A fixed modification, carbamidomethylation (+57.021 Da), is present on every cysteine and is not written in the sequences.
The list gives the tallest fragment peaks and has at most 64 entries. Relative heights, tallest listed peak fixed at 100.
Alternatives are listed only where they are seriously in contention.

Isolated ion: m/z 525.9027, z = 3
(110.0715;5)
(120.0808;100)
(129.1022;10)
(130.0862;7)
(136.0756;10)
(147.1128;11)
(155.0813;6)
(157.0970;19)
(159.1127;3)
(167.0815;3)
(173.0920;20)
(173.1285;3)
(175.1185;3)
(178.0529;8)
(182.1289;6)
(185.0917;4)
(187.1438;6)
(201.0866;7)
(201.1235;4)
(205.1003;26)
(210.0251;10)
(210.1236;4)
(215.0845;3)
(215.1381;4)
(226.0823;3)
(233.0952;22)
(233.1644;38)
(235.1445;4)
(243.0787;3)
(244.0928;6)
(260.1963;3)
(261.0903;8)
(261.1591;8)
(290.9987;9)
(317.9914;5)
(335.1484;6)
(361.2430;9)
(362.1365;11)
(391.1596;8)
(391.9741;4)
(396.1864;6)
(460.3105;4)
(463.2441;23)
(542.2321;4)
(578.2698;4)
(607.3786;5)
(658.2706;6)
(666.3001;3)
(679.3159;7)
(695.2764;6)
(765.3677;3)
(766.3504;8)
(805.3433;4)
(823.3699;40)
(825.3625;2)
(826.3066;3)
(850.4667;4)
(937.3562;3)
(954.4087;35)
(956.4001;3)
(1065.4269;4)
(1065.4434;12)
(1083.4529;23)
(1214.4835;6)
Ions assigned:
147.1128	y1
463.2441	y3
578.2698	y4
679.3159	y5
766.3504	y6
823.3699	y7
954.4087	y8
1083.4529	y9
542.2321	y9²⁺
1214.4835	y10
658.2706	y11²⁺
261.1591	b2
129.1022	y1-H2O
130.0862	y1-NH3
1065.4434	y9-H2O
233.1644	a2
187.1438	int. LT-CO
205.1003	int. TM-CO
215.0845	int. TM-H2O
215.1381	int. LT
233.0952	int. TM
243.0787	int. ME-H2O
261.0903	int. ME
362.1365	int. TME
120.0808	imm F
Candidate: FLTMEMGSTDCRK
Match probability: 0.99
Modifications: only the fixed ones
Chemical formula: C64H106N18O22S3
Calculated mass: 1574.6891 Da
Matched intensity: 66%

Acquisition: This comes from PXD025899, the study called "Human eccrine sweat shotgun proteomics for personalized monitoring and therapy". Taxon: Homo sapiens. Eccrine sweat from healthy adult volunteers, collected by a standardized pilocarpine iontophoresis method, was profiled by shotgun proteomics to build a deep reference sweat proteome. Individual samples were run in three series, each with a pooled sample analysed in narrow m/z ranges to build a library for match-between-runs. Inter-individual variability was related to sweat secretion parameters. Proteins were subjected to digestion with trypsin. MS used: Q Exactive Plus. Peaks come from MaxQuant's processed lists, in which most multiply charged fragments are given as 1+.